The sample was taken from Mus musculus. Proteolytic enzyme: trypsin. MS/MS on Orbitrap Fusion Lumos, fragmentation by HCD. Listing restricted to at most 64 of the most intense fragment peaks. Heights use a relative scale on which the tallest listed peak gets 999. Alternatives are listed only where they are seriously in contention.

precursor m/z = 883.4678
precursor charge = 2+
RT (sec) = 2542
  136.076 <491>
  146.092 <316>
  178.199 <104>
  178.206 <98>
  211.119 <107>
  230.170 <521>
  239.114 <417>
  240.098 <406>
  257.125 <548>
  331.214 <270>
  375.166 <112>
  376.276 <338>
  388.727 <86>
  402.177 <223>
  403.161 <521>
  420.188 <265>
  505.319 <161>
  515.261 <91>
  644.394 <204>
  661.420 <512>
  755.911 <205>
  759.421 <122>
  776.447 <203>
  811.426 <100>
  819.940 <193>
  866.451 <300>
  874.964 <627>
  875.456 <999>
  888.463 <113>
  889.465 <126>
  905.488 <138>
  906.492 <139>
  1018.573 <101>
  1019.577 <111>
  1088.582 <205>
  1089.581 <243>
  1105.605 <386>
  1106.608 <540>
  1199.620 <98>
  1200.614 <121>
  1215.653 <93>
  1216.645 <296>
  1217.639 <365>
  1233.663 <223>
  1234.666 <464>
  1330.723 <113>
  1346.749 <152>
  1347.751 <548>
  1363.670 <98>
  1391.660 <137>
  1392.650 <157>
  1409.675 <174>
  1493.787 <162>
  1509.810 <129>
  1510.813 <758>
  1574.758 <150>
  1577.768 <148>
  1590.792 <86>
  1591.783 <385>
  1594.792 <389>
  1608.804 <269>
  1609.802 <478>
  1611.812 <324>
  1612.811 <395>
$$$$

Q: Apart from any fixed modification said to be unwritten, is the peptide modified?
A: Yes, the peptide has a TMT 6/10/11-plex tag on K12.

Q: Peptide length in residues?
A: It contains 12 residues.

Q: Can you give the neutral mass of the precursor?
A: Take the m/z, subtract 1.00728, multiply what remains by 2, and you get 1764.921 Da.

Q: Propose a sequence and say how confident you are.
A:
#1 QQYLQSIEDREK(tmt) (99%)

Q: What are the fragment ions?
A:
  136.076 imm. Y
  230.170 tag ion
  239.114 b2-H2O
  240.098 b2-NH3
  257.125 b2
  376.276 y1
  402.177 b3-H2O
  403.161 b3-NH3
  420.188 b3
  505.319 y2
  515.261 b4-H2O
  644.394 y3-NH3
  661.420 y3
  759.421 y4-NH3
  776.447 y4
  888.463 y5-NH3
  889.465 y5-NH3 iso1
  905.488 y5
  906.492 y5 iso1
  1018.573 y6
  1019.577 y6 iso1
  1088.582 y7-NH3
  1089.581 y7-NH3 iso1
  1105.605 y7
  1215.653 y8-H2O
  1216.645 y8-NH3
  1217.639 y8-NH3 iso1
  1233.663 y8
  1346.749 y9
  1509.810 y10